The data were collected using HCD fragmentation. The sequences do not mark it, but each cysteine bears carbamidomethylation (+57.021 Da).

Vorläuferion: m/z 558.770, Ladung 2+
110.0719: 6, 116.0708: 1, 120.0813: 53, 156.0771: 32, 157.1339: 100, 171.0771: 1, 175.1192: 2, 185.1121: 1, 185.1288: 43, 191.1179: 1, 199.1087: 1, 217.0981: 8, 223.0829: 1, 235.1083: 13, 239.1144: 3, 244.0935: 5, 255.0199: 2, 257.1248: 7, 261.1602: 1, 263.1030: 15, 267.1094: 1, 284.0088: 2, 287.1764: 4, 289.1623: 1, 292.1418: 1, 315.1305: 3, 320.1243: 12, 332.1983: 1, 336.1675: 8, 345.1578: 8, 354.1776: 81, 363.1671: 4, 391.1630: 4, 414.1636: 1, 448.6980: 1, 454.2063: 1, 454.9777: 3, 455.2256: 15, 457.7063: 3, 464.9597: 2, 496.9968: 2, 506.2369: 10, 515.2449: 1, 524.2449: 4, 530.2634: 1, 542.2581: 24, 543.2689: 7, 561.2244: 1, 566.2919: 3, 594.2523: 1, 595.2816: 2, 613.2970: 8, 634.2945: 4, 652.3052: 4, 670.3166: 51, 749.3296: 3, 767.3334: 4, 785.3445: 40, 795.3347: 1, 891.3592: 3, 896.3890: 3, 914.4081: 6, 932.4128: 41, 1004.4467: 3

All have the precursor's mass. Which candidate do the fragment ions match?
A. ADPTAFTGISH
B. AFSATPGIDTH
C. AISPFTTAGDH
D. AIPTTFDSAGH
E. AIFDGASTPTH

E - AIFDGASTPTH.

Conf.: almost certain
Peak labels: 110.0719 -> immonium H | 120.0813 -> immonium F | 156.0771 -> y1 | 157.1339 -> a2 | 185.1288 -> b2 | 199.1087 -> internal-TP | 235.1083 -> internal-FD-CO | 239.1144 -> y2-H2O | 244.0935 -> internal-DGA | 257.1248 -> y2 | 261.1602 -> internal-IF | 263.1030 -> internal-FD | 320.1243 -> internal-FDG | 332.1983 -> b3 | 336.1675 -> y3-H2O | 354.1776 -> y3 | 391.1630 -> internal-FDGA | 455.2256 -> y4 | 457.7063 -> y9-H2O(2+) | 524.2449 -> y5-H2O | 542.2581 -> y5 | 595.2816 -> y6-H2O | 613.2970 -> y6 | 652.3052 -> y7-H2O | 670.3166 -> y7 | 767.3334 -> y8-H2O | 785.3445 -> y8 | 914.4081 -> y9-H2O | 932.4128 -> y9